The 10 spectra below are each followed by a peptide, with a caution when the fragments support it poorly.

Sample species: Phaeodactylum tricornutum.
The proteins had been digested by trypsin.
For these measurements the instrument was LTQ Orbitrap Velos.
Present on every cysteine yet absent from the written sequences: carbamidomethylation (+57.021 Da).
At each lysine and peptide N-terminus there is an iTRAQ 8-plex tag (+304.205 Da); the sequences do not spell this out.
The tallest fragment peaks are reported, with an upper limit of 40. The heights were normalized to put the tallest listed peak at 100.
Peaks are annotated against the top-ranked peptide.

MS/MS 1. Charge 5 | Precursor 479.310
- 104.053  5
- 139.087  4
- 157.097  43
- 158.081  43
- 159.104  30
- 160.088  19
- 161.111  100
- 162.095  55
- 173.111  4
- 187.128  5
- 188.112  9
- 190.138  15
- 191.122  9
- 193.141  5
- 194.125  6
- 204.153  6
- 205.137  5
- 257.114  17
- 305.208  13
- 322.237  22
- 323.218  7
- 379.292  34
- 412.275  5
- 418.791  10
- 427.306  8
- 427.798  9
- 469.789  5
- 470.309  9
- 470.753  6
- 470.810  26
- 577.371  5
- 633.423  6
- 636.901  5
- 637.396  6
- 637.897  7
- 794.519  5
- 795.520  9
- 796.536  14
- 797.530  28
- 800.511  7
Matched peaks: no ion series assigned
Likeliest peptide: none found

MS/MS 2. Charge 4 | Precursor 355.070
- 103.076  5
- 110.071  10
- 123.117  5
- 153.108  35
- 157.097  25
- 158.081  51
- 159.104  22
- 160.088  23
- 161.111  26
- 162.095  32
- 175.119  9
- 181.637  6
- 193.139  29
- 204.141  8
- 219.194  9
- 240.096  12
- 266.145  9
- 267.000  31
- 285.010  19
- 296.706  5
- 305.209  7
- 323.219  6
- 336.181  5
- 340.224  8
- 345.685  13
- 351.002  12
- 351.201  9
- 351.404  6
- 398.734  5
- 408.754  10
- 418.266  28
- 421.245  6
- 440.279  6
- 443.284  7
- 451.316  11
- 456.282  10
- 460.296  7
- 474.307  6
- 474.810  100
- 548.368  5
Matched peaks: no ion series assigned
Likeliest peptide: unidentified

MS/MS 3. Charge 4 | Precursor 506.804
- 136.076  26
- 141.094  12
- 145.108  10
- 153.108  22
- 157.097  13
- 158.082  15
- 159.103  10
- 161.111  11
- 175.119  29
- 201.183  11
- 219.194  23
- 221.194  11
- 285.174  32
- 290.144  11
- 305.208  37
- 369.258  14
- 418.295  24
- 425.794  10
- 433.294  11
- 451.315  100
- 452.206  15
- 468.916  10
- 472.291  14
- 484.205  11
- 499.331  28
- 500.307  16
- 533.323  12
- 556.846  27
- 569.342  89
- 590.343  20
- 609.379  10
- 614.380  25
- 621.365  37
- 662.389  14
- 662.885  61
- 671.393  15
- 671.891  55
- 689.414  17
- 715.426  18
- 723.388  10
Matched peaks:
* 175.12 = y1
* 285.17 = y5^2
* 369.26 = b1^2
* 425.79 = b2^2
* 472.29 = y4
* 499.33 = b3^2
* 556.85 = b4^2
* 569.34 = y5
* 621.37 = b5^2
* 662.89 = b6-H2O^2
* 671.89 = b6^2
Likeliest peptide: KLFDETIPSIPR
Chance of being right: 0.98
Not ruled out: none found
Modified residues: only the fixed ones; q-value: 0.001; Residues the ladder does not order: S9-P11

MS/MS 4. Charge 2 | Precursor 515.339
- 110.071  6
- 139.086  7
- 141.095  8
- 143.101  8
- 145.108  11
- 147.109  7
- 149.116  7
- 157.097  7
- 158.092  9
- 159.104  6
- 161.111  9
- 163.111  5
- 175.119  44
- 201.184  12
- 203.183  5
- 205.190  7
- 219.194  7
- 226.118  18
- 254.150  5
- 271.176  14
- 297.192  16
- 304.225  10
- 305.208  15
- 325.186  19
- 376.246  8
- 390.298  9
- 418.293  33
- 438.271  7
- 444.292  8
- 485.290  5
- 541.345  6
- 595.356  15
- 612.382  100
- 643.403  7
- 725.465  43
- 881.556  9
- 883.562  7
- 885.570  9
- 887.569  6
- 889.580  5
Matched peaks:
* 157.10 = int(GV)
* 158.09 = y1-NH3
* 175.12 = y1
* 226.12 = int(PAG)
* 271.18 = y2-NH3
* 325.19 = int(PAGV)
* 390.30 = a1
* 418.29 = b1
* 438.27 = int(PAGVL)
* 444.29 = y4
* 595.36 = y6-NH3
* 612.38 = y6
* 643.40 = b4
Likeliest peptide: IPAGVLR
Chance of being right: 0.60
Not ruled out: none found

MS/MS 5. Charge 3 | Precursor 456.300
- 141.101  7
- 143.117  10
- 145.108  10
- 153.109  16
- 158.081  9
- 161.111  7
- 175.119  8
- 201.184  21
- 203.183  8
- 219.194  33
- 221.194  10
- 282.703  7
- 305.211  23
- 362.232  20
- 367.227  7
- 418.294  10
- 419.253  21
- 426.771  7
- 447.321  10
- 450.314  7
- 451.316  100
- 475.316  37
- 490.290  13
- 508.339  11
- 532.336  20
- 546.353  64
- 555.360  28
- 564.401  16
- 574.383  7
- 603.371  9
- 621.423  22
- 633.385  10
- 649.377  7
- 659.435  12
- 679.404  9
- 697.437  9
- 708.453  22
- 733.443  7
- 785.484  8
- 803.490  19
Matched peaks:
* 282.70 = y2^2
* 305.21 = intact tag
* 362.23 = b1
* 447.32 = a2
* 451.32 = y1
* 475.32 = b2
* 546.35 = b3
* 564.40 = y2
* 621.42 = y3
* 659.44 = b4
* 708.45 = y4
* 785.48 = b6-H2O
* 803.49 = b6
Likeliest peptide: GIALSGLK
Chance of being right: 0.98
Not ruled out: none found
Modified residues: only the fixed ones; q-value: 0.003; Residues the ladder does not order: none

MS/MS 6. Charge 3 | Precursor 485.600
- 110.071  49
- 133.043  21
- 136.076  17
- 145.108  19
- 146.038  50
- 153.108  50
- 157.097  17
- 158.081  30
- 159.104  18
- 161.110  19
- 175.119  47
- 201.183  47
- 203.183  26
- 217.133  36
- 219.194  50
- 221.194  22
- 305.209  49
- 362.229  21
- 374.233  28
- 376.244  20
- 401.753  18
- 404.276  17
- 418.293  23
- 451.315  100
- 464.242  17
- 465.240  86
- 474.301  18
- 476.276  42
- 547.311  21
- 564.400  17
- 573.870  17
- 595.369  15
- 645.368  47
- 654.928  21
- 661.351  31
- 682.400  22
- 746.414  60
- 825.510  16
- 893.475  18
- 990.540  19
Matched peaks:
* 133.04 = C(cam) immonium
* 175.12 = y1
* 465.24 = b1
* 474.30 = y4
* 645.37 = y6
* 746.41 = y7
* 893.48 = y8
* 990.54 = y9
Likeliest peptide: CPFTGNVSIR
Chance of being right: 0.85
Not ruled out: none found
Modified residues: only the fixed ones; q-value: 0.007; Residues the ladder does not order: G5-N6, V7-I9

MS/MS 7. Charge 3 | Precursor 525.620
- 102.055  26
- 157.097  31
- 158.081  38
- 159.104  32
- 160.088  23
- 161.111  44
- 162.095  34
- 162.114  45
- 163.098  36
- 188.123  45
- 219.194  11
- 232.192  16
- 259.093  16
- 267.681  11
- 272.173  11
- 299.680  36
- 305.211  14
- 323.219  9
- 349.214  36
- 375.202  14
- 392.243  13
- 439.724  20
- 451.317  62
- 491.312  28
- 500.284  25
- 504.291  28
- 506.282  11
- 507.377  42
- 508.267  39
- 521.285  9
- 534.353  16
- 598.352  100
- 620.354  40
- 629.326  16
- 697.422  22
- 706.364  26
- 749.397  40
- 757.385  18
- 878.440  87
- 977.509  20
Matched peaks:
* 102.06 = E immonium
* 267.68 = y2-CH4SO^2
* 299.68 = y2^2
* 305.21 = intact tag
* 392.24 = b1
* 451.32 = y1
* 506.28 = b2
* 534.35 = y2-CH4SO
* 598.35 = y2
* 706.36 = b4
Likeliest peptide: SNAERDM[+15.9949]K
Chance of being right: 0.70
Not ruled out: none found

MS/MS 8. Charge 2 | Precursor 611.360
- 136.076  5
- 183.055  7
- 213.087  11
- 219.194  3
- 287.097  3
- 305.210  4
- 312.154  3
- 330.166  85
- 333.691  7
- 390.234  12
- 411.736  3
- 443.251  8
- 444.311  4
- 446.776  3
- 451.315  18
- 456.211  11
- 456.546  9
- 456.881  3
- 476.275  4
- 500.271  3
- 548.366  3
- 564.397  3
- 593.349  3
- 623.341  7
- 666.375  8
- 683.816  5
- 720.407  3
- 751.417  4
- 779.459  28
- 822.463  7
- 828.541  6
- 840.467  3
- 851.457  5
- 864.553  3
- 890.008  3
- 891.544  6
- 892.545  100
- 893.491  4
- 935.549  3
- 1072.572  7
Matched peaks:
* 213.09 = int(PD)
* 305.21 = intact tag
* 312.15 = y3-H2O
* 330.17 = y3
* 443.25 = y4
* 666.38 = b3
* 779.46 = b4
* 828.54 = b5-CH4SO
* 864.55 = a5
* 892.55 = b5
Likeliest peptide: TM[+15.9949]LLLPDV
Chance of being right: 0.45
Not ruled out: none found

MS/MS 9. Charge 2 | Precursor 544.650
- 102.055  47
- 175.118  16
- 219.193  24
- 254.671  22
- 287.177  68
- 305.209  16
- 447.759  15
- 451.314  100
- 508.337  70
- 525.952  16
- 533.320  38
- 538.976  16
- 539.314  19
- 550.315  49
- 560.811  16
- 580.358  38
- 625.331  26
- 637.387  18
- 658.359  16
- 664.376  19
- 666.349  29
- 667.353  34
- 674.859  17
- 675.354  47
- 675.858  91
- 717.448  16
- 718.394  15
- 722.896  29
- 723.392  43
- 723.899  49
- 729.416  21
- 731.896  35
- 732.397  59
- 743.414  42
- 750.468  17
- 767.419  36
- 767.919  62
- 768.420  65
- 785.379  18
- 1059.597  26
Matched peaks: no ion series assigned
Likeliest peptide: none found

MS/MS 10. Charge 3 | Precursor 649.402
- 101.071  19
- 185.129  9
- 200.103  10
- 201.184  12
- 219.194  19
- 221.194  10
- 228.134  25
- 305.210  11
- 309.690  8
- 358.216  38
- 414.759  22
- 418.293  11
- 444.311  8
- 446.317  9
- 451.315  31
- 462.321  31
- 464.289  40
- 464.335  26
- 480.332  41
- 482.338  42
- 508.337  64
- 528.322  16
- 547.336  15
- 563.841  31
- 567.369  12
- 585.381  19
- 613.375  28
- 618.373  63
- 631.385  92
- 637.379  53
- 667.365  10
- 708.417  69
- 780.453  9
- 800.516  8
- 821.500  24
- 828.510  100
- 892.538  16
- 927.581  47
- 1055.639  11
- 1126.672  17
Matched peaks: no ion series assigned
Likeliest peptide: unassigned